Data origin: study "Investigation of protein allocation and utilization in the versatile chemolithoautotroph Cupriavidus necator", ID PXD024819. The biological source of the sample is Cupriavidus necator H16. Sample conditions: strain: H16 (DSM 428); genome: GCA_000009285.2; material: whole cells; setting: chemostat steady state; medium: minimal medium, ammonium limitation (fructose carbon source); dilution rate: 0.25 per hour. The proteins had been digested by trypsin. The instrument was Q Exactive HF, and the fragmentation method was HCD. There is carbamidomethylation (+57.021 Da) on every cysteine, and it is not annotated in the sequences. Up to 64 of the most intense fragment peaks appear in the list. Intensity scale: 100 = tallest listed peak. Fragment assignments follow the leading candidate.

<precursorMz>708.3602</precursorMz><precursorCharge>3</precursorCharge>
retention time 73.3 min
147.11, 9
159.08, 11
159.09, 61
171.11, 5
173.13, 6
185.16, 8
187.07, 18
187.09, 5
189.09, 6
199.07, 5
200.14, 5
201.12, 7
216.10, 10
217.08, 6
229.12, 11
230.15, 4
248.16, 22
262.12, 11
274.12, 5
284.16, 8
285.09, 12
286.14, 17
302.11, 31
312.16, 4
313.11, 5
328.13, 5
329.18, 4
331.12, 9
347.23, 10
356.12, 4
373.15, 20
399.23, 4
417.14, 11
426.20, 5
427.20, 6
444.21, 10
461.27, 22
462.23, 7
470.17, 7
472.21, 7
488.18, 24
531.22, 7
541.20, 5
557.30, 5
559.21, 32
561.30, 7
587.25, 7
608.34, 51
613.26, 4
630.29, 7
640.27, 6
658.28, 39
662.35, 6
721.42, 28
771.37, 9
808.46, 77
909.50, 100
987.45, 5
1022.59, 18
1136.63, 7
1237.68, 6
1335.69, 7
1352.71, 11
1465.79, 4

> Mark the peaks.
147.11 -> y1 +K, 248.16 -> y2 +T, 347.23 -> y3 +V, 461.27 -> y4 +N, 608.34 -> y5 +F, 721.42 -> y6 +L, 808.46 -> y7 +S, 909.50 -> y8 +T, 1022.59 -> y9 +L, 1136.63 -> y10 +N, 1237.68 -> y11 +T, 1352.71 -> y12 +D, 1465.79 -> y13 +I, 187.07 -> b2 +AD, 373.15 -> b3 +W, 488.18 -> b4 +D, 559.21 -> b5 +A, 658.28 -> b6 +V, 771.37 -> b7 +I, 987.45 -> b9 +DT, 230.15 -> y2-H2O, 1335.69 -> y12-NH3, 470.17 -> b4-H2O, 541.20 -> b5-H2O, 640.27 -> b6-H2O, 159.08 -> a2, 531.22 -> a5, 630.29 -> a6, 171.11 -> internal AV, 173.13 -> internal SL-CO, 189.09 -> internal TS, 199.07 -> internal DT-H2O, 201.12 -> internal SL, 216.10 -> internal TN, 217.08 -> internal DT, 229.12 -> internal ID, 262.12 -> internal FN, 274.12 -> internal DW-CO, 286.14 -> internal DAV, 302.11 -> internal DW, 313.11 -> internal DTN-H2O, 329.18 -> internal TNL, 331.12 -> internal DTN, 399.23 -> internal DAVI, 417.14 -> internal DWD, 444.21 -> internal IDTN, 462.23 -> internal SLFN, 159.09 -> imm. W

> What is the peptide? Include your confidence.
* ADWDAVIDTNLTSLFNVTK (very high, 99%)

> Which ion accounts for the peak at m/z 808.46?
That's y7 at m/z 808.46, in other words the last 7 residues (SLFNVTK), charge 1+.

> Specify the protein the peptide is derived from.
Acetoacetyl-CoA reductase (phaB, P14697), residues 103 to 121.